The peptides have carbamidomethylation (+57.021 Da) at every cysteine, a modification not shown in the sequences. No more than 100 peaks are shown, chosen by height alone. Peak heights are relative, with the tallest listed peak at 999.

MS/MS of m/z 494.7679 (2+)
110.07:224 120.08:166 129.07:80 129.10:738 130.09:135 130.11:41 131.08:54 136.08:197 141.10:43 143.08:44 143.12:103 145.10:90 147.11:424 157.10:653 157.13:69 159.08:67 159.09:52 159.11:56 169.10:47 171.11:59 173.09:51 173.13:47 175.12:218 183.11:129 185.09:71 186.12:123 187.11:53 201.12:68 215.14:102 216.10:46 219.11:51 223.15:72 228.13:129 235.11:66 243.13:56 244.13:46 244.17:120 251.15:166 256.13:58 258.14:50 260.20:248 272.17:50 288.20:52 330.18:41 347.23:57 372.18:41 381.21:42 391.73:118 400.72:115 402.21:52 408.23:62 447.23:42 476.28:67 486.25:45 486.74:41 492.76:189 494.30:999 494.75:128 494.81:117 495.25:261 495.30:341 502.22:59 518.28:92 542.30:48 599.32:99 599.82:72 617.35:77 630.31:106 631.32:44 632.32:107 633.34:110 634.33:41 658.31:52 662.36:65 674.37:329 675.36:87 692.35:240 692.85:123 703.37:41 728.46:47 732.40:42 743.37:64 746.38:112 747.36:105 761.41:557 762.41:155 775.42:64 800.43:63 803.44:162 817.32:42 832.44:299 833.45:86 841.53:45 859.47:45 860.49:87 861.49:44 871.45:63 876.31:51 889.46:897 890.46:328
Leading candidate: VGASGVEEIK, 99%
Modifications: none
Matched intensity: 43%
Backbone bonds with an ion: 8 of 9
Neutral mass: 987.521 Da
Residues whose order the peaks leave open: none
Matched peaks: y1 at 147.11; y2 at 260.20; y4 at 518.28; y5 at 617.35; y6 at 674.37; y7 at 761.41; y7^2 at 381.21; y8 at 832.44; y9 at 889.46; b2 at 157.10; b3 at 228.13; b5 at 372.18; y1-NH3 at 130.09; y9-H2O at 871.45; a2 at 129.10; precursor-NH3^2 at 486.25; int GA at 129.07; int AS-CO at 131.08; int AS at 159.08; int EI-CO at 215.14; int GAS at 216.10; int EI at 243.13; a2 isotope at 130.11; y7 isotope at 762.41; y8 isotope at 833.45; y9 isotope at 890.46

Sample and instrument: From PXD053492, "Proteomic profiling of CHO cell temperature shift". Biological source: Cricetulus griseus. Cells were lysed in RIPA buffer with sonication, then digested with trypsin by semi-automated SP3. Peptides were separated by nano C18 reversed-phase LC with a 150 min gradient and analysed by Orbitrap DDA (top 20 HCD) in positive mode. Sample conditions: strain: CHO-K1 (monoclonal antibody producing); material: cells; medium: SFM-II; treatment: temperature shift to 31 °C. enzyme=trypsin. How were the spectra acquired? On Orbitrap Eclipse, using HCD.